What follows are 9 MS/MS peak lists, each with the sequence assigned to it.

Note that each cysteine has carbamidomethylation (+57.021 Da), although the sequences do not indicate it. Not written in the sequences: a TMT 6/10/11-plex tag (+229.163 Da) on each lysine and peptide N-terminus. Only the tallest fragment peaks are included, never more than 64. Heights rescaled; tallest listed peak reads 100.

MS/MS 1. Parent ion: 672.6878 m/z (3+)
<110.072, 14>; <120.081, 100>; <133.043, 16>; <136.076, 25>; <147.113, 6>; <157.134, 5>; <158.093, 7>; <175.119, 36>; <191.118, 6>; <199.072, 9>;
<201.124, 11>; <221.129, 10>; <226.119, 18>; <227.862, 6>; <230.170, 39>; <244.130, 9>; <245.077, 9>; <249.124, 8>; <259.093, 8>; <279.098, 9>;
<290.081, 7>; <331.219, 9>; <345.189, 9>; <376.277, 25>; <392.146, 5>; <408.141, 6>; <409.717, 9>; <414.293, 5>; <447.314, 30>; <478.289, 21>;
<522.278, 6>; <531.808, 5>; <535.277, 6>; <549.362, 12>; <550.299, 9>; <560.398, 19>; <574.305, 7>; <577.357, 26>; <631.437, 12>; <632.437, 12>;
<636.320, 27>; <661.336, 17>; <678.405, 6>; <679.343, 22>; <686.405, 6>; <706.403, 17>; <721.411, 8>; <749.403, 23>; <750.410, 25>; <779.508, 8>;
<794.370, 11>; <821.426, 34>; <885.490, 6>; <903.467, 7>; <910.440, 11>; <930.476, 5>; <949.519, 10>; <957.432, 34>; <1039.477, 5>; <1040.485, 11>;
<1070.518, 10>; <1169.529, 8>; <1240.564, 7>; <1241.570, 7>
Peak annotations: 376.277 = y_1 +K; 447.314 = y_2 +A; 560.398 = y_3 +L; 631.437 = y_4 +A; 522.278 = b_2 +YE; 636.320 = b_3 +N; 749.403 = b_4 +I; 721.411 = a_4; 120.081 = F immonium; 133.043 = C(cam) immonium; 136.076 = Y immonium; 230.170 = tag ion
Assignment: YENICEEAFALAK
ID confidence: 99%
PTMs: only the fixed ones
Formula: C85[13C]8H144N18[15N]2O27S

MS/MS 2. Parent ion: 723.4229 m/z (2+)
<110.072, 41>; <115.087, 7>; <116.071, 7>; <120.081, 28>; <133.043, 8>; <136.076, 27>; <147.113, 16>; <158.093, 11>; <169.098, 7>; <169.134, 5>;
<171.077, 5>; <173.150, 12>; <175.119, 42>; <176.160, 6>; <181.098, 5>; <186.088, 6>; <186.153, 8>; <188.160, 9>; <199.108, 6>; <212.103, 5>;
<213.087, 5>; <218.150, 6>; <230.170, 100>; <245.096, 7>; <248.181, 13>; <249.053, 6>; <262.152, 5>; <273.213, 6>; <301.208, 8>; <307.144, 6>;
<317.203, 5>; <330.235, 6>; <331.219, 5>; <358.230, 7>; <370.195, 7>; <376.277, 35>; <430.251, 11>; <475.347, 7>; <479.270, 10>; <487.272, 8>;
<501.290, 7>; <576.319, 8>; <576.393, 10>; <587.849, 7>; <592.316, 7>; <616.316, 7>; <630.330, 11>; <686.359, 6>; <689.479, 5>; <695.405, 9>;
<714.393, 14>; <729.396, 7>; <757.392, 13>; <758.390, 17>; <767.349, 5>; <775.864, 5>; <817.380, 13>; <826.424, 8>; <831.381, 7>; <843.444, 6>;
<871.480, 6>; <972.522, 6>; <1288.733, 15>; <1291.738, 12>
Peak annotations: 376.277 = y_1 +K; 358.230 = b_1 +Q; 487.272 = b_2 +E; 616.316 = b_3 +E; 729.396 = b_4 +L; 843.444 = b_5 +N; 826.424 = b_5-NH3; 330.235 = a_1; 230.170 = tag ion
Assignment: QEELNNIK
ID confidence: 90%
PTMs: only the fixed ones
Formula: C57[13C]8H110N14[15N]2O20

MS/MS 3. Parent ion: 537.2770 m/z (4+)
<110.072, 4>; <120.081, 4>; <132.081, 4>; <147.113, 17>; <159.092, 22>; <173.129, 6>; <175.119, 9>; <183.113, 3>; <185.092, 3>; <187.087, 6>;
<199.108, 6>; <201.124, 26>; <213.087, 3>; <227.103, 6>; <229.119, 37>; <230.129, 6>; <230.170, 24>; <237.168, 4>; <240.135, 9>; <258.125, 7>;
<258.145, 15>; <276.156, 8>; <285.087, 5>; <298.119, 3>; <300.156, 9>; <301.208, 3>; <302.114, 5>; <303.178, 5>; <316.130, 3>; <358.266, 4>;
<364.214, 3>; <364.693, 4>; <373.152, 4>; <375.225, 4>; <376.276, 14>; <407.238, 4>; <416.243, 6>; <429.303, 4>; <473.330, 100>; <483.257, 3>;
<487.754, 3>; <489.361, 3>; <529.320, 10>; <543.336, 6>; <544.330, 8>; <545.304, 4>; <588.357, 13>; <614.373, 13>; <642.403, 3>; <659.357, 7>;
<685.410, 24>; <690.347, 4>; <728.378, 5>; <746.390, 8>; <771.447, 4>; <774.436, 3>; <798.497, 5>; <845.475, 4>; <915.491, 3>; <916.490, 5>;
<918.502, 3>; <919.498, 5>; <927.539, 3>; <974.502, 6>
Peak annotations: 175.119 = y_1 +R; 774.436 = y_6; 301.208 = b_1 +A; 746.390 = b_6; 728.378 = b_6-H2O; 230.170 = tag ion
Assignment: ATSDAAMPTPAERAERSR
ID confidence: 90%
PTMs: only the fixed ones
Formula: C84[13C]4H149N28[15N]O31S

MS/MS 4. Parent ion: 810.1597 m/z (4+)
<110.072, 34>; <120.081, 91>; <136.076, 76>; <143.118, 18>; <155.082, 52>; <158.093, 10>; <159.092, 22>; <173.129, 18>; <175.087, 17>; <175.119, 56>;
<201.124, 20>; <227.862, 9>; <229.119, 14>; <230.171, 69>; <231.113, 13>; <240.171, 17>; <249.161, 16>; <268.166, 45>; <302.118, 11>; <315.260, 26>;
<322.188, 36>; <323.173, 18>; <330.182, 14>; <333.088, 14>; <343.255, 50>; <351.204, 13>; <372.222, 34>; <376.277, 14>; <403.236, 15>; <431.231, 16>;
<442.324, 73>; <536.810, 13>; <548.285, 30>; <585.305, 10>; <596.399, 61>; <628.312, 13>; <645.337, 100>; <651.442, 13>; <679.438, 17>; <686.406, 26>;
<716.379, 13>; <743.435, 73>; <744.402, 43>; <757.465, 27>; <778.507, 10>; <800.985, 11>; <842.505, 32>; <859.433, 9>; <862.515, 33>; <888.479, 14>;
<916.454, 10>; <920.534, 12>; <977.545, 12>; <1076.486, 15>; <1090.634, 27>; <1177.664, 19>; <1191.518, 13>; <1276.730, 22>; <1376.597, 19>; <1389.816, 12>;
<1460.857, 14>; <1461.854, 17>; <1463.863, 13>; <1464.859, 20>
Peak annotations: 175.119 = y_1 +R; 322.188 = y_2 +F; 548.285 = y_4 +PE; 645.337 = y_5 +P; 323.173 = y_5++; 744.402 = y_6 +V; 859.433 = y_7 +D; 916.454 = y_8 +G; 1076.486 = y_9 +C; 1191.518 = y_10 +D; 1376.597 = y_12 +GQ; 343.255 = b_1 +I; 442.324 = b_2 +V; 596.399 = b_4 +PG; 743.435 = b_5 +M[Oxidation]; 842.505 = b_6 +V; 158.093 = y_1-NH3; 628.312 = y_5-NH3; 679.438 = b_5-CH4SO; 778.507 = b_6-CH4SO; 315.260 = a_1; 155.082 = internal PG; 173.129 = internal TV-CO; 201.124 = internal TV; 229.119 = internal VE; 268.166 = internal PGI; 302.118 = internal PGM[Oxidation]; 333.088 = internal DCG; 431.231 = internal PGIY; 120.081 = F immonium; 136.076 = Y immonium; 230.171 = tag ion
Assignment: IVPGM[Oxidation]VFTVEPGIYIGQDCGDVPPEFR
ID confidence: 99%
PTMs: oxidation on M5
Formula: C144[13C]4H226N33[15N]O43S2

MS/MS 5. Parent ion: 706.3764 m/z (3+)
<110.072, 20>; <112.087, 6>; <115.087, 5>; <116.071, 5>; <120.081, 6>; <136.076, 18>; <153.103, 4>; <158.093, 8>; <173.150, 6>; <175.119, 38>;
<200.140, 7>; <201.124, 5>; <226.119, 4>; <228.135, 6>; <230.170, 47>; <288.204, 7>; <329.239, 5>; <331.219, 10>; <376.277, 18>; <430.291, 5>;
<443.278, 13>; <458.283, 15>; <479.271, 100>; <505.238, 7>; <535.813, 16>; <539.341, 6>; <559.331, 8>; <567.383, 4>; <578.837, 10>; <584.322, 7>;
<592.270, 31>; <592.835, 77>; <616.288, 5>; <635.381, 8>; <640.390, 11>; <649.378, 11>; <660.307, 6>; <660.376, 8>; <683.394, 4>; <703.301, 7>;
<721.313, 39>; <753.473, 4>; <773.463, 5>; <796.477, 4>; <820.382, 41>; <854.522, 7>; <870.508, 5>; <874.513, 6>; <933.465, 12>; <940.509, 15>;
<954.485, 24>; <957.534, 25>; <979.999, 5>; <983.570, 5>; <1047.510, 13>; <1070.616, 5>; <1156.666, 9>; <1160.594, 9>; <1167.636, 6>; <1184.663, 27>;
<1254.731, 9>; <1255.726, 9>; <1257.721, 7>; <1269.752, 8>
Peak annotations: 175.119 = y_1 +R; 505.238 = y_5; 592.270 = y_6 +S; 721.313 = y_7 +E; 820.382 = y_8 +V; 933.465 = y_9 +I; 1047.510 = y_10 +N; 1160.594 = y_11 +L; 329.239 = b_1 +V; 957.534 = b_7; 479.271 = b_7++; 1070.616 = b_8 +L; 535.813 = b_8++; 1184.663 = b_9 +N; 592.835 = b_9++; 649.378 = b_10++ +I; 158.093 = y_1-NH3; 703.301 = y_7-H2O; 567.383 = b_3-NH3; 940.509 = b_7-NH3; 1167.636 = b_9-NH3; 584.322 = b_9-NH3++; 1156.666 = a_9; 200.140 = internal LN-CO; 228.135 = internal LN; 112.087 = R-NH3 immonium; 230.170 = tag ion
Assignment: VRVNGSDLNIVESGSGER
ID confidence: 99%
PTMs: only the fixed ones
Formula: C84[13C]4H150N27[15N]O32

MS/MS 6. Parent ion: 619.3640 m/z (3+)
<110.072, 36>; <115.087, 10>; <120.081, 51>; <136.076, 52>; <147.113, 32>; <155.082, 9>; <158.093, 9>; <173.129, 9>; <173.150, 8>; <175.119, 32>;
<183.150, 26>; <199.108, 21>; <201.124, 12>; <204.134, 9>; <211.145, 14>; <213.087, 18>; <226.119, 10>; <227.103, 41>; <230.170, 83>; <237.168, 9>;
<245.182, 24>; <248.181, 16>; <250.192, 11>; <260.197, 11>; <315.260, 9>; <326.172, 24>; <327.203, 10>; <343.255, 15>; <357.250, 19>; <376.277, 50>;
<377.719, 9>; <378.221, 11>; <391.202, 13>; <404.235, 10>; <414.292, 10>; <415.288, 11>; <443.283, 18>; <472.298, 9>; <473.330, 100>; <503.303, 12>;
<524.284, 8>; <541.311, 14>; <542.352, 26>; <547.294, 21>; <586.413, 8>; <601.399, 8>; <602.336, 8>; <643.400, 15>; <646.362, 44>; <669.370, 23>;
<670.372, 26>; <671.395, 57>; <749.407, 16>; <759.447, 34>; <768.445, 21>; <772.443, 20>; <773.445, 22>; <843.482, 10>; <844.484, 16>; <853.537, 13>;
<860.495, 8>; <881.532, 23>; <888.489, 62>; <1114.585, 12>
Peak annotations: 376.277 = y_1 +K; 473.330 = y_2 +P; 237.168 = y_2++; 547.294 = b_3 +SET; 646.362 = b_4 +V; 759.447 = b_5 +L; 888.489 = b_6 +E; 1114.585 = b_8 +PE; 853.537 = y_6-H2O; 860.495 = a_6; 326.172 = internal PEV; 230.170 = tag ion
Assignment: SETVLEPEVAVPK
ID confidence: 99%
PTMs: only the fixed ones
Formula: C78[13C]8H144N16[15N]2O26

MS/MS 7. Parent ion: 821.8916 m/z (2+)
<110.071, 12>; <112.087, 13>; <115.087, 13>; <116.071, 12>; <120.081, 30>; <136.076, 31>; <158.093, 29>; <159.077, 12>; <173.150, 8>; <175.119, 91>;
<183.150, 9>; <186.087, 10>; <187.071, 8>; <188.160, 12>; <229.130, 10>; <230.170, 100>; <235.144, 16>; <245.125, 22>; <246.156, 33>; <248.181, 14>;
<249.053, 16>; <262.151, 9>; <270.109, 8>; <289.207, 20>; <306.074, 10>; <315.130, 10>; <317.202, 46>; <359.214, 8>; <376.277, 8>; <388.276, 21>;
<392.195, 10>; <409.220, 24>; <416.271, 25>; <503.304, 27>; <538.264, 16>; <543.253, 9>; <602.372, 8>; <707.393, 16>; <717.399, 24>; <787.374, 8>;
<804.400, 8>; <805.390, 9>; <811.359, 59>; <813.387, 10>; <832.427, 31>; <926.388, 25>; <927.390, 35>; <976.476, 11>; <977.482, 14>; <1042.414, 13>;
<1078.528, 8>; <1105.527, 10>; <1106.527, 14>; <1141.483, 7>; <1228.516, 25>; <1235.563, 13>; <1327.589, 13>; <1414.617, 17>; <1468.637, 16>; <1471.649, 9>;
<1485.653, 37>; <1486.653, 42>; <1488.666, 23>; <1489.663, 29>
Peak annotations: 175.119 = y_1 +R; 262.151 = y_2 +S; 409.220 = y_3 +F; 538.264 = y_4 +E; 811.359 = y_7 +SGE; 926.388 = y_8 +D; 317.202 = b_1 +S; 416.271 = b_2 +V; 503.304 = b_3 +S; 602.372 = b_4 +V; 717.399 = b_5 +D; 832.427 = b_6 +D; 976.476 = b_8 +SG; 1105.527 = b_9 +E; 158.093 = y_1-NH3; 245.125 = y_2-NH3; 392.195 = y_3-NH3; 289.207 = a_1; 388.276 = a_2; 813.387 = p-NH3++; 159.077 = internal GE-CO; 187.071 = internal GE; 112.087 = R-NH3 immonium; 120.081 = F immonium; 230.170 = tag ion; 1106.527 = b_9 isotope
Assignment: SVSVDDSGEEFSR
ID confidence: 99%
PTMs: only the fixed ones
Formula: C65[13C]4H108N17[15N]O28

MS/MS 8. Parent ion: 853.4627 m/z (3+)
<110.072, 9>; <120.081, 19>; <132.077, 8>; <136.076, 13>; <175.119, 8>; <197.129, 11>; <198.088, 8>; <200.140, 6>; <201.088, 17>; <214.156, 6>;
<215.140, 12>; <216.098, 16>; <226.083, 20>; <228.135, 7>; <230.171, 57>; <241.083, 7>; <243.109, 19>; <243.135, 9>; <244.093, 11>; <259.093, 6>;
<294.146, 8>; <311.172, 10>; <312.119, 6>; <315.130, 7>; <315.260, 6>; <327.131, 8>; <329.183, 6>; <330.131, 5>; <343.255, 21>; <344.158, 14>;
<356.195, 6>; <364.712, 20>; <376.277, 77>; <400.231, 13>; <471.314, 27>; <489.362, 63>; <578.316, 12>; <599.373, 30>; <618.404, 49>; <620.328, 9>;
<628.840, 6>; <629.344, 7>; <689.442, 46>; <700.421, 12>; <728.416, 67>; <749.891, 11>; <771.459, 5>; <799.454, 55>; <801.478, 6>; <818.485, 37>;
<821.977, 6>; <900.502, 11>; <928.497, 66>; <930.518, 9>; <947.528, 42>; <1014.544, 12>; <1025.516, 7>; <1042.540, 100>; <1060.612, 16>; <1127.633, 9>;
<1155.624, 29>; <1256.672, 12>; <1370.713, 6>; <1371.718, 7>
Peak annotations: 376.277 = y_1 +K; 489.362 = y_2 +L; 618.404 = y_3 +E; 689.442 = y_4 +A; 818.485 = y_5 +E; 947.528 = y_6 +E; 1060.612 = y_7 +L; 343.255 = b_1 +L; 471.314 = b_2 +Q; 599.373 = b_3 +Q; 728.416 = b_4 +E; 799.454 = b_5 +A; 928.497 = b_6 +E; 1042.540 = b_7 +N; 1155.624 = b_8 +I; 1256.672 = b_9 +T; 1370.713 = b_10 +N; 1025.516 = b_7-NH3; 315.260 = a_1; 700.421 = a_4; 771.459 = a_5; 900.502 = a_6; 1014.544 = a_7; 1127.633 = a_8; 197.129 = internal IT-H2O; 198.088 = internal TN-H2O; 200.140 = internal NI-CO; 201.088 = internal EA; 215.140 = internal IT; 216.098 = internal TN; 226.083 = internal EN-H2O; 228.135 = internal NI; 241.083 = internal EE-H2O; 243.109 = internal NQ; 243.135 = internal LE; 244.093 = internal EN; 259.093 = internal EE; 311.172 = internal NIT-H2O; 312.119 = internal EAE-H2O; 315.130 = internal AEN; 329.183 = internal NIT; 330.131 = internal EAE; 344.158 = internal TNQ; 356.195 = internal NQL; 230.171 = tag ion; 1371.718 = b_10 isotope
Assignment: LQQEAENITNQLEEAELK
ID confidence: 99%
PTMs: only the fixed ones
Formula: C104[13C]8H186N26[15N]2O39

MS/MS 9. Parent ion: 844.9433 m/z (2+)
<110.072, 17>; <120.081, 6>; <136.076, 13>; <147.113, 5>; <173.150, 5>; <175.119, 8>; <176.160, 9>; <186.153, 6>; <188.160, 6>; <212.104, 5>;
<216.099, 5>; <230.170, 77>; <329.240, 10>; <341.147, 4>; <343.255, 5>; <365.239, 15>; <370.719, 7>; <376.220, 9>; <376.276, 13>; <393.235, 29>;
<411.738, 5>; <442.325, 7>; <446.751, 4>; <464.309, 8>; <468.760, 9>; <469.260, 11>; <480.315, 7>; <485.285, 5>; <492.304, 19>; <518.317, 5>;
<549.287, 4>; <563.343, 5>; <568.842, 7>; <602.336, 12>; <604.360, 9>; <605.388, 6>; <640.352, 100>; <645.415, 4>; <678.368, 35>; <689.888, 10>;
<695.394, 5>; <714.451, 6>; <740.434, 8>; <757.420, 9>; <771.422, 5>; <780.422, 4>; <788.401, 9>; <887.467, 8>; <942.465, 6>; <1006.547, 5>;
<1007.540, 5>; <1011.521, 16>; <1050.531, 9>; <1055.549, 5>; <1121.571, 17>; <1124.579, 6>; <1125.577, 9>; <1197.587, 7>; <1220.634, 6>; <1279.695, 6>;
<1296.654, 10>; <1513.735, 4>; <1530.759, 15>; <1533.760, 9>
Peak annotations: 1011.521 = y_6; 1197.587 = y_8 +AD; 1296.654 = y_9 +V; 393.235 = b_1 +Y; 492.304 = b_2 +V; 563.343 = b_3 +A; 678.368 = b_4 +D; 518.317 = b_5++ +K; 1279.695 = b_7 +ED; 640.352 = b_7++; 689.888 = b_8++ +V; 771.422 = b_9++ +Y; 365.239 = a_1; 464.309 = a_2; 602.336 = internal DKE; 136.076 = Y immonium; 230.170 = tag ion
Assignment: YVADKEDVYE
ID confidence: 99%
PTMs: only the fixed ones
Formula: C71[13C]8H119N13[15N]2O25

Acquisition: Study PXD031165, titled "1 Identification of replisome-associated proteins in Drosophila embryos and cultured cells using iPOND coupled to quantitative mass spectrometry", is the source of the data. In terms of species, the sample is from Drosophila melanogaster. Cleaved with trypsin. Peptide fragmentation: HCD.